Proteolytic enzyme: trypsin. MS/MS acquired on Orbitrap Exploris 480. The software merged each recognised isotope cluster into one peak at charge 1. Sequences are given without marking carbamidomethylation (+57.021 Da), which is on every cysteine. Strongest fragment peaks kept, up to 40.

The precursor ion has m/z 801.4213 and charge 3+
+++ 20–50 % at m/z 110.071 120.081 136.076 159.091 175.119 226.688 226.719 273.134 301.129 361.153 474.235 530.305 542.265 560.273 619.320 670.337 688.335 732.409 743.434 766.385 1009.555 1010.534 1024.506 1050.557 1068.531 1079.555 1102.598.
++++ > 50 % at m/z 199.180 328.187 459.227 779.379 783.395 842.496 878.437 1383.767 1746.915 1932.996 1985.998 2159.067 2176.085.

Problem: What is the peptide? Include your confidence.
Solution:
* LLQDWPEHPALEQLLVVMDR - 0.99

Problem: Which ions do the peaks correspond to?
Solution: y15 (1746.92) | y18 (2176.09) | y18-NH3 (2159.07) | y16 (1933.00) | b13++ (779.38) | y12 (1383.77) | a2 (199.18) | H immonium (110.07) | W immonium (159.09) | y6 (732.41) | y9 (1102.60) | y5 (619.32) | y17++ (1024.51) | y18-H2O++ (1079.56) | y1 (175.12)

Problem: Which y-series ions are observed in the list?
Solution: y1, y5, y6, y9, y12, y15, y16, y17 and y18.